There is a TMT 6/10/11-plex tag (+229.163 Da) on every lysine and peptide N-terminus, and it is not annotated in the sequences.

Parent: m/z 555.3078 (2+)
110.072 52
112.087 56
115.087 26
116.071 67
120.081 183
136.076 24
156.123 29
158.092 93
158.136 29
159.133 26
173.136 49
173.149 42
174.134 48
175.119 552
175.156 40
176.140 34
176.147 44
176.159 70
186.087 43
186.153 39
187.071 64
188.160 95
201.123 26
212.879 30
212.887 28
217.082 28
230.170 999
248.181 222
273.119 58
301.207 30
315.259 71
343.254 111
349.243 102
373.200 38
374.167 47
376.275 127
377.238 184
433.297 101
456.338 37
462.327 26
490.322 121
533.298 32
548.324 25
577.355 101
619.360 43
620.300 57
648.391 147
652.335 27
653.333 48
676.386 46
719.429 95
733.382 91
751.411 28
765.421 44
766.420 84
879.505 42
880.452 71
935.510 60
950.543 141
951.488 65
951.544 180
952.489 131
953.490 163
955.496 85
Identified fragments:
175.12	y1 +R
620.30	y6
733.38	y7 +L
377.24	b1 +F
490.32	b2 +L
577.36	b3 +S
648.39	b4 +A
719.43	b5 +A
935.51	b7 +TD
158.09	y1-NH3
273.12	y2-NH3
374.17	y3-NH3
349.24	a1
462.33	a2
112.09	imm. R-NH3
120.08	imm. F
230.17	intact tag
Proposed peptides:
#1 FLSAATDR (confidence 0.99)
PTMs: only the fixed ones; Elemental formula: C46[13C]4H81N12[15N]O15; Precursor error: -6.2 ppm; Explained intensity: 50%; Backbone bonds with an ion: 6 of 7; From protein: Complement C3 (C3, A0A9L0RG95); Position in protein: 1283-1290; Residues whose order the peaks leave open: T6-D7

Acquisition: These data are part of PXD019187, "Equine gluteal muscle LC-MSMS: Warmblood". Sample from Equus caballus. Digestion was done with trypsin. The mass spectrometer was Q Exactive HF.